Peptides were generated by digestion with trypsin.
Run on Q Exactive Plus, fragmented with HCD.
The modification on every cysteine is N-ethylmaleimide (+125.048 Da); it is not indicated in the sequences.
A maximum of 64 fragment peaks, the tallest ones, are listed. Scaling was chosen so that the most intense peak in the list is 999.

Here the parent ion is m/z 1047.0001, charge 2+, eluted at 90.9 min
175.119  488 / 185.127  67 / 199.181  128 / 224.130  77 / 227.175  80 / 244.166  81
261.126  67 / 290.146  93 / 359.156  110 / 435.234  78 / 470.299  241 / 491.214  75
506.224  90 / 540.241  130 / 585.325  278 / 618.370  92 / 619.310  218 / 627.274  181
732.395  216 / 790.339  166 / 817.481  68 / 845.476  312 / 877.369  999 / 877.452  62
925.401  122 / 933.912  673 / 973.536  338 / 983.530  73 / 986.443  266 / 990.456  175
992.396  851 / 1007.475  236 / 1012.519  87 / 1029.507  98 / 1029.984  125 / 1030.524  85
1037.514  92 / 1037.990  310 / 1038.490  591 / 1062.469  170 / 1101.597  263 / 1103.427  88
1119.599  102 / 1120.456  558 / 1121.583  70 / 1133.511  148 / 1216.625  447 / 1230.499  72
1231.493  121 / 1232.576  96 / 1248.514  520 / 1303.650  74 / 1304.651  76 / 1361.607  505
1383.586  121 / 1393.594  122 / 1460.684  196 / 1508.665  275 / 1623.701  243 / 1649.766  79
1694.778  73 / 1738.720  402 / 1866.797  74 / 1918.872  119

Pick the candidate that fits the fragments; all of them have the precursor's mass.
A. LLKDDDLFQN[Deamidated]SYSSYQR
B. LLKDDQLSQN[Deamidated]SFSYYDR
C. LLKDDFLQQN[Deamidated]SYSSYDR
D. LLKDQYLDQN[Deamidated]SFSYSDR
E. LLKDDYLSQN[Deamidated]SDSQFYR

Option C. Matched b and y ions per candidate: 11 for A, 12 for B, 25 for C, 12 for D and 11 for E.

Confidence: very high
Fragment annotation: y1+ (175.12), y2+ (290.15), y4+ (540.24), y5+ (627.27), y6+ (790.34), y7+ (877.37), y8+ (992.40), y9+ (1120.46), y10+ (1248.51), y11+ (1361.61), y12+ (1508.67), y13+ (1623.70), y14+ (1738.72), y15++ (933.91), y16++ (990.46), b2+ (227.18), b4+ (470.30), b5+ (585.33), b6+ (732.40), b7+ (845.48), b8+ (973.54), b9+ (1101.60), b10+ (1216.63), b11+ (1303.65), b16+ (1918.87), y9-NH3+ (1103.43), y10-H2O+ (1230.50), y10-NH3+ (1231.49), y15-NH3++ (925.40), a2+ (199.18), a7+ (817.48), parent-H2O++ (1037.99), parent-NH3++ (1038.49), internal KDD (359.16), internal DDFL (491.21), internal KDDF (506.22), b11+ 13C (1304.65)